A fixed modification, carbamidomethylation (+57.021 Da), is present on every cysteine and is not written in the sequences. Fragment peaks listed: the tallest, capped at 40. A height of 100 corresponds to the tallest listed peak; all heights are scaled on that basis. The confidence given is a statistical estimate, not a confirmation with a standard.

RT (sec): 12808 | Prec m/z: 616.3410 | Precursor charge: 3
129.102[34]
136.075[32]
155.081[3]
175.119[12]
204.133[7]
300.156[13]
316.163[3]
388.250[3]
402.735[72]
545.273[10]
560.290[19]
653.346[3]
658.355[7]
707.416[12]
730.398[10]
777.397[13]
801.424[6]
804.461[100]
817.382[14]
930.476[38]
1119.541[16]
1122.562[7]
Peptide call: IPFAMIGAELPGDFKIK
Confidence: 90%
Modified residues: none; Error: -2.8 ppm; Explained intensity: 67%; Bonds covered: 4 of 16; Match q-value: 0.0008; Protein: Phenylalanine--tRNA ligase beta subunit (pheT, Q88K22); Taxon: Pseudomonas putida; Precursor neutral mass: 1846.001 Da; Order not shown by the fragments: I1-M5, I6-G7, A8-E9, P11-K17
Assignments: y_7 at 804.461 | y_7++ at 402.735 | b_9 at 930.476 | y_1-H2O at 129.102 | b_5 at 560.290 | int PGDFK at 545.273 | b_7 at 730.398 | int PGDFKI at 658.355 | int PG at 155.081

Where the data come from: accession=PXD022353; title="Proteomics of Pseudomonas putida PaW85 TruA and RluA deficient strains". Organism of origin: Pseudomonas putida KT2440. Sample details: strain: PaW85 (KT2440 isogenic); material: whole cells; genotype: truA deletion; medium: M9 glucose + casamino acids; time: mid-log phase. The enzyme used for digestion was trypsin. The data come from LTQ Orbitrap XL.